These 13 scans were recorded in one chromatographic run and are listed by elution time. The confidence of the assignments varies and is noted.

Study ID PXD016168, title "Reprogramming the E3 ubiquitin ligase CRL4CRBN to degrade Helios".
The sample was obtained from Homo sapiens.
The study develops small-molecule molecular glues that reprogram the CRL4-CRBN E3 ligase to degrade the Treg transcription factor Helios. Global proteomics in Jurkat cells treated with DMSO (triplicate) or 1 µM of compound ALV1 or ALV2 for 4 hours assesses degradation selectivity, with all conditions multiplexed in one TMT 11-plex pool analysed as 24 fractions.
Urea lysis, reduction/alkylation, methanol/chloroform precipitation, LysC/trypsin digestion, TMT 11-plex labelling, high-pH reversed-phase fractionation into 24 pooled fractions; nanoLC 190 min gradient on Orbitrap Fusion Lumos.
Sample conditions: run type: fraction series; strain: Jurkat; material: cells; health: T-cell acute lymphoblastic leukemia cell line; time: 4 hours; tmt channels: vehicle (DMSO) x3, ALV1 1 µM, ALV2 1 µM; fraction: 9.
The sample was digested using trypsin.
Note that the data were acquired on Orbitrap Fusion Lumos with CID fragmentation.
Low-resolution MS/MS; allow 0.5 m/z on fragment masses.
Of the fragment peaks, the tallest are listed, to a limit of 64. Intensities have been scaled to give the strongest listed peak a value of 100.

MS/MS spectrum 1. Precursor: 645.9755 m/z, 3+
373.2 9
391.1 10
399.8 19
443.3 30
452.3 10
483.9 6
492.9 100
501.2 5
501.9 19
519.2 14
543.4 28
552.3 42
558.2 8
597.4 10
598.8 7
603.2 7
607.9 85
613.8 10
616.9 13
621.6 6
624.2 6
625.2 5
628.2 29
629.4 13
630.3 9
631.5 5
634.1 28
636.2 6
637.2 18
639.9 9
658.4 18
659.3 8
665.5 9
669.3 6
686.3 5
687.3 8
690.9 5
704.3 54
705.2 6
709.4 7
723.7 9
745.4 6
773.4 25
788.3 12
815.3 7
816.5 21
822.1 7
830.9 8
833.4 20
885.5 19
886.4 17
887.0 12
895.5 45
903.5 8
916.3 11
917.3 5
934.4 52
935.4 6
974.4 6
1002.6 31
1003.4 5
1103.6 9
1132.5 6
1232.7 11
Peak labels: {"b9-H2O(2+)": 492.9, "b11-H2O(2+)": 607.9, "y6": 704.3, "y8": 934.4, "b16(2+)": 895.5, "b10(2+)": 552.3, "b9": 1002.6, "b8-H2O(2+)": 443.3, "b10-H2O(2+)": 543.4, "b14(2+)": 773.4, "b7": 816.5, "y7": 833.4, "b8-H2O": 885.5, "b9(2+)": 501.9, "b5": 658.4, "y4": 519.2, "b11(2+)": 616.9, "b11": 1232.7, "y3": 391.1, "b8(2+)": 452.3, "b10": 1103.6, "y3-H2O or b6(2+)": 373.2, "b8": 903.5, "b5 iso1": 659.3, "y6-NH3": 687.3, "b15(2+)": 830.9, "b15-H2O(2+)": 822.1, "b13(2+)": 709.4, "y7-H2O": 815.3, "y8 iso1": 935.4, "b6": 745.4, "y6 iso1": 705.2, "y4-H2O": 501.2, "y6-H2O": 686.3, "b9 iso1": 1003.4}
Possible peptides:
* [+229.1629]-GQGSVSASVTEGQQN[+0.9840]EQ - 95%
PTMs: a TMT 6/10/11-plex tag on the N-terminus and deamidation on N15
Theoretical neutral mass: 1934.9020 Da
Precursor error: +1.4 ppm
Protein: Protein SEC13 homolog (SEC13, P55735)

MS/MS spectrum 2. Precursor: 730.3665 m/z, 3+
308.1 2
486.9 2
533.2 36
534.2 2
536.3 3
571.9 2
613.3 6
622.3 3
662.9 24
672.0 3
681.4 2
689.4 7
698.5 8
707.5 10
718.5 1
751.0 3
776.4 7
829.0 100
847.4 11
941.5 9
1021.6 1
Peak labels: {"b15(2+)": 829.0, "y4": 533.2, "b12-H2O(2+)": 662.9, "y7": 847.4, "b13(2+)": 707.5, "b17(2+)": 941.5, "b13-H2O(2+)": 698.5, "y6": 776.4, "y5": 689.4, "b11-H2O(2+)": 613.3, "b11(2+)": 622.3, "b12(2+)": 672.0, "b9(2+)": 536.3, "b14(2+)": 751.0, "b10(2+)": 571.9, "b8(2+)": 486.9, "y4 iso1": 534.2, "y2": 308.1}
Possible peptides:
* [+229.1629]-PQGSSSQAVATVASRPQC[+57.0215]E - 90%
PTMs: a TMT 6/10/11-plex tag on the N-terminus and carbamidomethylation on C18
Theoretical neutral mass: 2188.0745 Da
Precursor error: +1.4 ppm
Protein: Tetratricopeptide repeat protein 5 (TTC5, Q8N0Z6)

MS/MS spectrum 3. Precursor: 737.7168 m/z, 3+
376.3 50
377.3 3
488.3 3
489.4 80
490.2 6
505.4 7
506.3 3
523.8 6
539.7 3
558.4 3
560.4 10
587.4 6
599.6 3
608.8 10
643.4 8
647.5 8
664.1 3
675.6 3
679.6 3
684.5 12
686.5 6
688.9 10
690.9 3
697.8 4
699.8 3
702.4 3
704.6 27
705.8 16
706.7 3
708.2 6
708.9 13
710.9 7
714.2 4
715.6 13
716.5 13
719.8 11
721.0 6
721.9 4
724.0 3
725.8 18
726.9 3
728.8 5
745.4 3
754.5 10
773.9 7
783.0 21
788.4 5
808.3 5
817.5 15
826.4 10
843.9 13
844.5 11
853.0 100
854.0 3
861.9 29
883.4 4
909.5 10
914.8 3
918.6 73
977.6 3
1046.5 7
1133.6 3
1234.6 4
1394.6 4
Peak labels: {"b15-H2O(2+)": 853.0, "y2": 489.4, "b16(2+)": 918.6, "y1": 376.3, "b15(2+)": 861.9, "y5": 704.6, "b13(2+)": 783.0, "y6 or b14-H2O(2+)": 817.5, "y11(2+)": 684.5, "b6": 844.5, "b16-H2O(2+)": 909.5, "b14(2+) or b6-H2O": 826.4, "b11-H2O(2+)": 688.9, "b12(2+)": 754.5, "y3": 560.4, "b10-H2O(2+)": 608.8, "y4": 647.5, "b8": 1046.5, "b13-H2O(2+)": 773.9, "b4": 587.4, "b8(2+)": 523.8, "y2 iso1": 490.2, "y5-H2O": 686.5, "b10": 1234.6, "b11": 1394.6, "y7": 977.6, "b9": 1133.6, "b9-H2O(2+)": 558.4, "b12-H2O(2+)": 745.4, "y1 iso1": 377.3}
Possible peptides:
* [+229.1629]-ASAQQEN[+0.9840]SSTC[+57.0215]IGSAIK[+229.1629] - 95%
PTMs: a TMT 6/10/11-plex tag on the N-terminus, deamidation on N7, carbamidomethylation on C11 and a TMT 6/10/11-plex tag on K17
Theoretical neutral mass: 2210.1255 Da
Precursor error: +1.4 ppm
Protein: CDKN2A-interacting protein (CDKN2AIP, Q9NXV6)

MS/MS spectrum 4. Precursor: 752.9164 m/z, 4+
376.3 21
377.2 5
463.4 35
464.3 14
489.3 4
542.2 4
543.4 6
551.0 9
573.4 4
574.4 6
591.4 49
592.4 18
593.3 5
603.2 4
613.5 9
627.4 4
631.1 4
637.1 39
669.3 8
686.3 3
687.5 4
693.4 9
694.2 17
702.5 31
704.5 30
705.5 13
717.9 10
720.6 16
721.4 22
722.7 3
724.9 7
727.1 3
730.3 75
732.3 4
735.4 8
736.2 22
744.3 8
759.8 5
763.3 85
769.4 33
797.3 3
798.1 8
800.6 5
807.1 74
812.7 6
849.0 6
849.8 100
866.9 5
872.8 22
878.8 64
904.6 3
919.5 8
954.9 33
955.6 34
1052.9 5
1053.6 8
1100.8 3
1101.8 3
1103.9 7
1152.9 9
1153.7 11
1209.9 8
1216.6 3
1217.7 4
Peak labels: {"b21(3+)": 849.8, "b20(3+)": 807.1, "b22(3+)": 878.8, "y3": 591.4, "y15(3+) or b15(3+)": 637.1, "y2": 463.4, "b19(3+)": 769.4, "b15(2+) or y15(2+)": 954.9, "b17(3+)": 702.5, "y4": 704.5, "b18(3+)": 736.2, "y1": 376.3, "y3 iso1": 592.4, "y2 iso1": 464.3, "y4 iso1": 705.5, "b14(3+)": 613.5, "b8(2+) or y8(2+)": 551.0, "b19(2+)": 1152.9, "b20(2+)": 1209.9, "b14(2+)": 919.5, "b12(2+)": 798.1, "b18(2+)": 1103.9, "y3-NH3": 574.4, "y1 iso1": 377.2, "y4-NH3": 687.5, "y3-H2O": 573.4}
Possible peptides:
* [+229.1629]-IPQNPSPHTHQQQN[+0.9840]APVTVIQSK[+229.1629] - 35%
* [+229.1629]-IPQN[+0.9840]PSPHTHQQQNAPVTVIQSK[+229.1629] - 20%
* [+229.1629]-IPQNPSPHTHQQQ[+0.9840]NAPVTVIQSK[+229.1629] - 10%
* [+229.1629]-IPQNPSPHTHQ[+0.9840]QQNAPVTVIQSK[+229.1629] - 10%

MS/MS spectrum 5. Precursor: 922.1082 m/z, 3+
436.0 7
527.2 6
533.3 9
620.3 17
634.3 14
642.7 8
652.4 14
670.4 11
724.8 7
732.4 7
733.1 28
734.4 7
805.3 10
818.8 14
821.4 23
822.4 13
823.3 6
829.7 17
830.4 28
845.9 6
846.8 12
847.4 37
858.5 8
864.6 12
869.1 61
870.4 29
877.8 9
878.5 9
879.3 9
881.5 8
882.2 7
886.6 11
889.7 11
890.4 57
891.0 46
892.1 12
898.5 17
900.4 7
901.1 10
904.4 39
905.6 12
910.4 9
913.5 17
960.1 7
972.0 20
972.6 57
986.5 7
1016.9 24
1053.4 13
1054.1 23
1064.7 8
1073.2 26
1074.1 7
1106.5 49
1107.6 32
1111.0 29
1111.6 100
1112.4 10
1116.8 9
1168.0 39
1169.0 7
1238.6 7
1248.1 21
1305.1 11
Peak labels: {"y15(2+)": 890.4, "y10": 1106.5, "y19(2+)": 1168.0, "y14(2+)": 847.4, "y10 iso1": 1107.6, "y18(2+)": 1111.0, "b17(2+)": 1073.2, "b16(2+)": 1016.9, "y20(2+)": 1248.1, "y16(2+)": 972.0, "y6": 620.3, "y13(2+)": 818.8, "y17(2+)": 1053.4, "y21(2+)": 1305.1, "b7-NH3": 805.3, "y5": 533.3, "b18(2+)": 1116.8, "b14(2+)": 878.5, "y15-H2O(2+)": 881.5, "b15(2+)": 960.1, "y11(2+)": 732.4}
Possible peptides:
* GVNC[+57.0215]IDYYSGGDK[+229.1629]PYLISGADDR - 99%
PTMs: carbamidomethylation on C4 and a TMT 6/10/11-plex tag on K13
Theoretical neutral mass: 2763.3013 Da
Precursor error: +0.5 ppm
Protein: Coatomer subunit beta' (COPB2, P35606)

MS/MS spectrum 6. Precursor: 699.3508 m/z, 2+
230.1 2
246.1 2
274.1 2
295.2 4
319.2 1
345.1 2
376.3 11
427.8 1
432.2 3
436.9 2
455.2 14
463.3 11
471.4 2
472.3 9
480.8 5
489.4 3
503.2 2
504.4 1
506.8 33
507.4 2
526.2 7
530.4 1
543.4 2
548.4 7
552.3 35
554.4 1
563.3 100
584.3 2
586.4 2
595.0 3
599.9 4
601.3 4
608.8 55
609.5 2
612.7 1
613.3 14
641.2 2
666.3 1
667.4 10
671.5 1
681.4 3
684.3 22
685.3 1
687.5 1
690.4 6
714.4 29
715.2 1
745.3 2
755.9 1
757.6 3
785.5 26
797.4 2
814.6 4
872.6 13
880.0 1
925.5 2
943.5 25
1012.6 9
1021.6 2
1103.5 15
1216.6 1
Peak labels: {"b5": 714.4, "b6": 785.5, "b8": 943.5, "y6": 684.3, "b9": 1103.5, "y3": 455.2, "y5": 613.3, "b7": 872.6, "y4": 526.2, "prec-H2O(2+)": 690.4, "y2": 295.2, "b4": 601.3, "b10": 1216.6, "b5 iso1": 715.2, "y6 iso1": 685.3}
Possible peptides:
* [+229.1629]-ANDAIASAC[+57.0215]LY - 99%
PTMs: a TMT 6/10/11-plex tag on the N-terminus and carbamidomethylation on C9
Theoretical neutral mass: 1396.6860 Da
Precursor error: +0.8 ppm
Protein: Transcription initiation factor IIB (GTF2B, Q00403)

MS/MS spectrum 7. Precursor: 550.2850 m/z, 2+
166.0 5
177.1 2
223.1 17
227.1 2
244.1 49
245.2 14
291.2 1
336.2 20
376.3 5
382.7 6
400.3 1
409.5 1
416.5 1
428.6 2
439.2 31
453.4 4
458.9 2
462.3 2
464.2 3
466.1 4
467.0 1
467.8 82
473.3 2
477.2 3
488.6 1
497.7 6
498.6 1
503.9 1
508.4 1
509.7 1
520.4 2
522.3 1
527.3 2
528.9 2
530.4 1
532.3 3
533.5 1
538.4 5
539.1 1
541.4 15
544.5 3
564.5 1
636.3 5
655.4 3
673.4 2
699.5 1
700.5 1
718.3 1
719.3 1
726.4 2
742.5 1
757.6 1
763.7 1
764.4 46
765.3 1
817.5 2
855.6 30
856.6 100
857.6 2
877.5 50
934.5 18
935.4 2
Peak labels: {"b5": 877.5, "b4": 764.4, "y3": 336.2, "b6": 934.5, "y2": 223.1, "prec-H2O(2+)": 541.4, "y1": 166.0, "b3": 636.3, "y4": 464.2, "b6 iso1": 935.4, "b4 iso1": 765.3}
Possible peptides:
* [+229.1629]-QDYQLGF - 99%
PTMs: a TMT 6/10/11-plex tag on the N-terminus
Theoretical neutral mass: 1098.5549 Da
Precursor error: +0.5 ppm
Protein: Aminoacyl tRNA synthase complex-interacting multifunctional protein 2 (AIMP2, Q13155)

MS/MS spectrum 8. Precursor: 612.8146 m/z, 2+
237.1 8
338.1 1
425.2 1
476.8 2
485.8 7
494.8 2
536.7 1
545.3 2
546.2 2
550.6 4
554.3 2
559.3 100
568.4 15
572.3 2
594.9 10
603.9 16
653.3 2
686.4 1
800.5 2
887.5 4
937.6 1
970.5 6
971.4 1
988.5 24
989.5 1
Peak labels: {"b7": 988.5, "prec-H2O(2+)": 603.9, "y2": 237.1, "b7-H2O": 970.5, "b6": 887.5, "b3": 572.3, "b5": 800.5, "y3": 338.1, "b7-H2O iso1": 971.4, "b7 iso1": 989.5, "b4": 686.4}
Possible peptides:
* [+229.1629]-VGWNNSTFA - 99%
PTMs: a TMT 6/10/11-plex tag on the N-terminus
Theoretical neutral mass: 1223.6138 Da
Precursor error: +0.7 ppm
Protein: Macrophage migration inhibitory factor (MIF, P14174)

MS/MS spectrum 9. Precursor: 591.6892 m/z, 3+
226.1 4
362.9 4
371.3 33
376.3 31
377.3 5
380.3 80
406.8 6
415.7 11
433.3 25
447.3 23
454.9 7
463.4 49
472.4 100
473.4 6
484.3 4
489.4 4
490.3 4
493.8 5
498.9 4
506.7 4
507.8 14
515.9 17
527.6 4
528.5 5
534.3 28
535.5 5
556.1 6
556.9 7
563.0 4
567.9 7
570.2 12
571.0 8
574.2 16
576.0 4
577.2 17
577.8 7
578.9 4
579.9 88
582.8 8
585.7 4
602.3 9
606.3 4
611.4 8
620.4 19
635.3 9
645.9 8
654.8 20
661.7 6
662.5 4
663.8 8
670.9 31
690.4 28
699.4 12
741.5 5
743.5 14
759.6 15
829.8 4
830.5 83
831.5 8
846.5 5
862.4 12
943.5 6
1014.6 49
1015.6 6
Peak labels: {"y7(2+)": 472.4, "b6": 830.5, "y5(2+)": 380.3, "y7-H2O(2+)": 463.4, "b8": 1014.6, "y1": 376.3, "b11(2+)": 670.9, "y3": 534.3, "b12-H2O(2+)": 690.4, "y2": 433.3, "b10(2+)": 620.4, "y8(2+)": 515.9, "y5": 759.6, "b5": 743.5, "b8(2+)": 507.8, "b12(2+)": 699.4, "b6(2+)": 415.7, "b6 iso1": 831.5, "b10-H2O(2+)": 611.4, "b8 iso1": 1015.6, "b6-H2O(2+)": 406.8, "y7": 943.5, "y3 iso1": 535.5, "y5-H2O": 741.5, "y1 iso1": 377.3, "y6": 846.5, "b8-H2O(2+)": 498.9}
Possible peptides:
* [+229.1629]-LSLSLSPSPQTGK[+229.1629] - 99%
PTMs: a TMT 6/10/11-plex tag on the N-terminus and a TMT 6/10/11-plex tag on K13
Theoretical neutral mass: 1772.0449 Da
Precursor error: +0.5 ppm
Protein: Sperm-associated antigen 5 (SPAG5, Q96R06)

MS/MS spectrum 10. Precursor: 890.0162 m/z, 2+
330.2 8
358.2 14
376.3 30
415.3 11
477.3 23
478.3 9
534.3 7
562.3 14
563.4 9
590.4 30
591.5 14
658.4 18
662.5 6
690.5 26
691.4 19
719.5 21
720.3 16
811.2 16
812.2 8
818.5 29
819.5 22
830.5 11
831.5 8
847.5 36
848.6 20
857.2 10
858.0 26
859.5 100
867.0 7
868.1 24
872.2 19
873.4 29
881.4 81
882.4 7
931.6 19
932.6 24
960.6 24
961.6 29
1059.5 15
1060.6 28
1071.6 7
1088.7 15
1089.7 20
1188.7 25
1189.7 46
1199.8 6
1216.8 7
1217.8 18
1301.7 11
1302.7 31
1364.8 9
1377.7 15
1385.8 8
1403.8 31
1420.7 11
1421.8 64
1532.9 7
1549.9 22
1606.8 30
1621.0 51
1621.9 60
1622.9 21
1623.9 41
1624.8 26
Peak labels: {"prec-NH3(2+)": 881.4, "y5": 847.5, "y10-NH3": 1403.8, "y3": 590.4, "y1": 376.3, "b5": 818.5, "b4": 690.5, "b8": 1188.7, "y6": 960.6, "y2": 477.3, "y4": 719.5, "y5 iso1": 848.6, "b6": 931.6, "b7": 1059.5, "y7": 1088.7, "y3 iso1": 591.5, "b3": 562.3, "b1": 358.2, "b9": 1301.7, "b2": 415.3, "y10": 1420.7, "y5-NH3": 830.5, "y2 iso1": 478.3, "a1": 330.2, "b10-NH3": 1385.8, "y8": 1216.8, "y7-NH3": 1071.6, "a3": 534.3, "a4": 662.5, "y8-NH3": 1199.8}
Possible peptides:
* [+229.1629]-QGFQQLQELTK[+229.1629] selected as M+1 - 99%
PTMs: a TMT 6/10/11-plex tag on the N-terminus and a TMT 6/10/11-plex tag on K11
Theoretical neutral mass: 1777.0140 Da
Protein: AF4/FMR2 family member 1 (AFF1, P51825)

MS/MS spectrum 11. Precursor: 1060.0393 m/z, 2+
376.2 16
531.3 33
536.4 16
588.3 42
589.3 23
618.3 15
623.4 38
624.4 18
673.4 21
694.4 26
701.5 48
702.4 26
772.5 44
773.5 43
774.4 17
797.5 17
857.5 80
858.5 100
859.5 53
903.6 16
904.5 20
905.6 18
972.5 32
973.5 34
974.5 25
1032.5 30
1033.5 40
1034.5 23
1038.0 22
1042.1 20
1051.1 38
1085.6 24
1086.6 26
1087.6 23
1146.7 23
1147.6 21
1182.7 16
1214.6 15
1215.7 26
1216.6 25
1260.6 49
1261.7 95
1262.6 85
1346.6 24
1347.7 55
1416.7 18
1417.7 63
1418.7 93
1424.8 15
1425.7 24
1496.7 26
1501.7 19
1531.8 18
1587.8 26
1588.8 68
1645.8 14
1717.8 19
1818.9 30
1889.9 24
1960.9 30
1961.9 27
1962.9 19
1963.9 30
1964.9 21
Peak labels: {"y13(2+)": 858.5, "y5": 857.5, "b10": 1260.6, "b5": 701.5, "b6": 772.5, "b4": 588.3, "y3": 623.4, "b3": 531.3, "y6": 972.5, "b8": 1032.5, "y4": 694.4, "b5 iso1": 702.4, "y7": 1085.6, "y9(2+) or a5": 673.4, "y10": 1416.7, "y3 iso1": 624.4, "b7": 903.6, "y1": 376.2, "y2": 536.4, "y8": 1214.6}
Possible peptides:
* [+229.1629]-ATEGIAMEIDYASC[+57.0215]K[+229.1629] selected as M+2 - 99%
PTMs: a TMT 6/10/11-plex tag on the N-terminus, carbamidomethylation on C14 and a TMT 6/10/11-plex tag on K15
Theoretical neutral mass: 2116.0586 Da
Protein: Paired amphipathic helix protein Sin3a (SIN3A, Q96ST3)

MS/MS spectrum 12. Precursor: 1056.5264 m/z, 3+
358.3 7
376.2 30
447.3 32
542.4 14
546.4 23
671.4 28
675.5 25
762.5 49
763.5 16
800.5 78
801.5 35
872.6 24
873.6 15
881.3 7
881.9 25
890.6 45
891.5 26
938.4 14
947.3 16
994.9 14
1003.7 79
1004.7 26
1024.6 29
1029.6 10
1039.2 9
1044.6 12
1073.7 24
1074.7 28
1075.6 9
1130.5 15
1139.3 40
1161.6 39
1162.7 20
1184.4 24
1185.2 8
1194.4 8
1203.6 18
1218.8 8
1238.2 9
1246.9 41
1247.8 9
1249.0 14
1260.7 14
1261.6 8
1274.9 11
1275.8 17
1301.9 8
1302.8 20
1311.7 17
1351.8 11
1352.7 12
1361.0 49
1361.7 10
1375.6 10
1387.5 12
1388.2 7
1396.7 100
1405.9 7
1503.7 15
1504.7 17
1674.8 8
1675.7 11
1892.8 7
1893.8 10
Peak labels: {"b24(2+)": 1396.7, "y7": 1003.7, "b5": 800.5, "b23(2+)": 1361.0, "y5": 762.5, "y6": 890.6, "b21(2+)": 1246.9, "b19(2+)": 1139.3, "y9": 1161.6, "b5 iso1": 801.5, "y2": 447.3, "y1": 376.2, "y8": 1074.7, "b4": 671.4, "y6 iso1": 891.5, "y7 iso1": 1004.7, "b14(2+)": 881.9, "y4": 675.5, "y3": 546.4, "y9 iso1": 1162.7, "b22-H2O(2+)": 1302.8, "b20(2+)": 1203.6, "b11 iso1": 1504.7, "b22(2+)": 1311.7, "b15(2+)": 947.3, "y5 iso1": 763.5, "b11": 1503.7, "b19-H2O(2+)": 1130.5, "y21(2+)": 1249.0, "b3": 542.4, "b9": 1260.7, "b15-H2O(2+)": 938.4, "b7": 1044.6, "y10": 1274.9, "b13": 1675.7, "b10": 1375.6, "b15": 1893.8, "y8 iso1": 1075.6, "b21-H2O(2+)": 1238.2, "b9 iso1": 1261.6}
Possible peptides:
* [+229.1629]-QLAEEPM[+15.9949]DTDQGN[+0.9840]SMLSAIQSEVAK[+229.1629] - 60%
* [+229.1629]-QLAEEPM[+15.9949]DTDQ[+0.9840]GNSMLSAIQSEVAK[+229.1629] - 30%
Protein: Isoform 2 of Ubiquitin carboxyl-terminal hydrolase isozyme L5 (UCHL5, Q9Y5K5-2)

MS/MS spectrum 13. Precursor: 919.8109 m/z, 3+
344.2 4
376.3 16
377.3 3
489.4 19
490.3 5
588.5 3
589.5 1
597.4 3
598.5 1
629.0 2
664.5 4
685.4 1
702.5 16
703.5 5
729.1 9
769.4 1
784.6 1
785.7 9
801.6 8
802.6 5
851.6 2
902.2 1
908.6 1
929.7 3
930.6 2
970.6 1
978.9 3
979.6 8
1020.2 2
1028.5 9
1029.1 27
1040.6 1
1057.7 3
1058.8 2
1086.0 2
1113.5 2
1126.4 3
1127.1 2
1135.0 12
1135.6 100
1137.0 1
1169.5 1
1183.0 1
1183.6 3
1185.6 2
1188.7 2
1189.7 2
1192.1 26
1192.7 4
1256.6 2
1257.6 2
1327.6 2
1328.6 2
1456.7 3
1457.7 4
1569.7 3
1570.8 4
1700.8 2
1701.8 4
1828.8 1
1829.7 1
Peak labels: {"b21(2+)": 1192.1, "y2": 489.4, "y4": 702.5, "y1": 376.3, "b20(2+)": 1135.0, "b14(2+)": 785.7, "b18(2+) or a9": 1028.5, "b13(2+)": 729.1, "y5": 801.6, "y4 iso1": 703.5, "y2 iso1": 490.3, "y5 iso1": 802.6, "b1": 344.2, "b12(2+)": 664.5, "y1 iso1": 377.3, "b13": 1456.7, "y3": 588.5, "b4": 597.4, "b14": 1569.7, "y6": 929.7, "y7": 1057.7, "b17(2+)": 978.9, "b15": 1700.8, "b12": 1327.6, "b19(2+)": 1086.0, "y7 iso1": 1058.8, "y8": 1188.7, "b11": 1256.6, "y6 iso1": 930.6, "b12 iso1": 1328.6, "b10": 1185.6, "b4 iso1": 598.5, "y3 iso1": 589.5}
Possible peptides:
* [+229.1629]-NPGVGN[+0.9840]GDDEAAELMQQVNVLK[+229.1629] - 95%
PTMs: a TMT 6/10/11-plex tag on the N-terminus, deamidation on N6 and a TMT 6/10/11-plex tag on K22
Theoretical neutral mass: 2756.4057 Da
Precursor error: +1.9 ppm
Protein: Microtubule-associated protein RP/EB family member 1 (MAPRE1, Q15691)